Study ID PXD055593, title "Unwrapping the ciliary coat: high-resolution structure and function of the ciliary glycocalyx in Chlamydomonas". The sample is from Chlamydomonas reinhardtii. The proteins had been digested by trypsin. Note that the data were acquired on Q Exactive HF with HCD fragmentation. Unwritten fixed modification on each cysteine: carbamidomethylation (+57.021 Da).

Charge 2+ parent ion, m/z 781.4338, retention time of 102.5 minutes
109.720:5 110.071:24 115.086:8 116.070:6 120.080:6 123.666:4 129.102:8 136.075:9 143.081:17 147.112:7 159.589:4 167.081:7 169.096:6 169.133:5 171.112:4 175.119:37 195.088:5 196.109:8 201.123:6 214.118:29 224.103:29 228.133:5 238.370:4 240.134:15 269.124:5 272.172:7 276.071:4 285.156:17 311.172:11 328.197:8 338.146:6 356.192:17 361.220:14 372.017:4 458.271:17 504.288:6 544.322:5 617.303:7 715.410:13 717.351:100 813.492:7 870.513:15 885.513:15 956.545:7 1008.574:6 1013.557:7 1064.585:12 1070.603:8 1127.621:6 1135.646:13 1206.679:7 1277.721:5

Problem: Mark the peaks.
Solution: immonium H = 110.071, a2 = 115.086, b2 = 143.081, y1 = 175.119, b3-H2O = 196.109, b3 = 214.118, GAV internal = 228.133, b4 = 285.156, a5 = 328.197, b5 = 356.192, y9++ = 504.288, y4 = 544.322, y7 = 813.492, y8 = 870.513, y10 = 1064.585, y11 = 1135.646, y12 = 1206.679, y13 = 1277.721

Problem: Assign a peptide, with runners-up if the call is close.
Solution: AAAAAAAGHGAVVQLQR, 0.99

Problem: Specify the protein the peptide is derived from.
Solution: 5-methyltetrahydropteroyltriglutamate--homocysteine S-methyltransferase (CHLRE_03g180750v5, A8JH37), residues 391 to 407.

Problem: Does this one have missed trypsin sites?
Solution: Count: 0.